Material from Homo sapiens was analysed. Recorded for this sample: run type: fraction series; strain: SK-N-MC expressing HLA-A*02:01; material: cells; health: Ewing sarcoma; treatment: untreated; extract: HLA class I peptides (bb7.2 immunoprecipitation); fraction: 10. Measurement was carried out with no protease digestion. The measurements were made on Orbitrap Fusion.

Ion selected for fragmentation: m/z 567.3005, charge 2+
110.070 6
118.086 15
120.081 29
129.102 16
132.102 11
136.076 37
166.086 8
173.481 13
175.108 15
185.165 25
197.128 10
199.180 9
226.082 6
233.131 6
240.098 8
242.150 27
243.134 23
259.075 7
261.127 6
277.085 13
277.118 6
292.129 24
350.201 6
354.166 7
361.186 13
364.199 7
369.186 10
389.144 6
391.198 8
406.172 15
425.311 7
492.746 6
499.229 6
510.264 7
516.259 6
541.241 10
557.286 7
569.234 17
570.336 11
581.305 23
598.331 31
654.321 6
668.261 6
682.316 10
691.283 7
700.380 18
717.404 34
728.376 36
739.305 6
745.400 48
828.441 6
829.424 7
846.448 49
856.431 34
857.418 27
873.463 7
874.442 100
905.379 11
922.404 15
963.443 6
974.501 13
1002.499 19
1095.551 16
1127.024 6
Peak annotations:
132.102  y_1+
242.150  b_2+
598.331  b_5+
745.400  b_6+
874.442  b_7+
1002.499  b_8+
243.134  y_2-NH3+
510.264  b_4-NH3+
581.305  b_5-NH3+
728.376  b_6-NH3+
364.199  b_6-H2O++
856.431  b_7-H2O+
857.418  b_7-NH3+
492.746  b_8-H2O++
570.336  a_5+
717.404  a_6+
846.448  a_7+
974.501  a_8+
277.118  internal FE
120.081  immonium F
Assignment: QLREAFEQL (prob. 99%)
Modified residues: none | Monoisotopic mass: 1132.5877 Da | Error: -1.1 ppm | Intensity explained: 53% | From protein: Outer kinetochore KNL1 complex subunit ZWINT (ZWINT, O95229) | Location: 130-138 | Organism: Homo sapiens | Observed mass: 1132.586 Da